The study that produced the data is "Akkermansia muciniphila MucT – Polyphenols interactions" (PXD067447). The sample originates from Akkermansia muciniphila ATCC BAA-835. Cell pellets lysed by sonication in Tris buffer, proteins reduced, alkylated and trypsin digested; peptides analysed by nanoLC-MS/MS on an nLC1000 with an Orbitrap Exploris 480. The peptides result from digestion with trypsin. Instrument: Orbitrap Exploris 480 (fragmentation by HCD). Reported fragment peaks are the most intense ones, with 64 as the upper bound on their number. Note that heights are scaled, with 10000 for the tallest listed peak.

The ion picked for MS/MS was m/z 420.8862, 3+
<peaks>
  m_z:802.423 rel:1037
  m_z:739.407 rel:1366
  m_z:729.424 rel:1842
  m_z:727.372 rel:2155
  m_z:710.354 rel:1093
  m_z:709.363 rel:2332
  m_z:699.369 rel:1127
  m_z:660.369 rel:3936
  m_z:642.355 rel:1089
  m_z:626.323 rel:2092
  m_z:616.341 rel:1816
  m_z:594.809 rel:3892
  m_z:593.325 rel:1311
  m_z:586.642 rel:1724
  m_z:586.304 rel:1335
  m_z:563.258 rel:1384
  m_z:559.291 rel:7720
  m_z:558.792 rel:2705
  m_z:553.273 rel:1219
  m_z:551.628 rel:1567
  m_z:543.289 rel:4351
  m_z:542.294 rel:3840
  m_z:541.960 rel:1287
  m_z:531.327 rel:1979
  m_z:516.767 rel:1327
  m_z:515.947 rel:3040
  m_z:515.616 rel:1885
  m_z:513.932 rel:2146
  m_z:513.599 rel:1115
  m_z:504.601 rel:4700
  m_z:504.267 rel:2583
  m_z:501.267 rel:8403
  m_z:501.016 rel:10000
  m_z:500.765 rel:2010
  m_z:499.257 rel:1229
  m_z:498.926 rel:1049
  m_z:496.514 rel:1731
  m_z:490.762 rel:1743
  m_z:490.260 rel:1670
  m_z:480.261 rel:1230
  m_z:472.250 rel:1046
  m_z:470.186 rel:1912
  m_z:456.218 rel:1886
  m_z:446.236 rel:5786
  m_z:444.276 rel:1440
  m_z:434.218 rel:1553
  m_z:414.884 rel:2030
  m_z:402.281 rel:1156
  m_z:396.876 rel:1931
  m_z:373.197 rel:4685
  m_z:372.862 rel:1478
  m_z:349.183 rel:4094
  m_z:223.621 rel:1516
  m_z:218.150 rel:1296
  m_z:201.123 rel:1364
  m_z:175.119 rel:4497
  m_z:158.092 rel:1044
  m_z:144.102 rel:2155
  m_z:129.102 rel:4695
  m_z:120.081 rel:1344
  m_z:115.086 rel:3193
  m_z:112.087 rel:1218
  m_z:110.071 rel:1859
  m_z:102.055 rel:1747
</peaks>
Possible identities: {"VEMVMKPSPSR": "very likely"}
Molecular formula: C53H93N15O16S2; Theoretical neutral mass: 1259.6366 Da; Precursor mass error: +0.1 ppm; Bond coverage: 5 of 10; Protein: 2-alkenal reductase (Amuc_0669, B2UPX1); Measured neutral mass: 1259.637 Da; Residues the ladder does not order: V1-E2, M3-V4, M5-K6, S8-S10
Explained peaks: immonium E 102.055, immonium R-NH3 112.087, y1-NH3 158.092, y1 175.119, a2 201.123, y4++ 223.621, parent-H2O+++ 414.884, y4 446.236, y9++ 516.767, y5 543.289, y7 802.423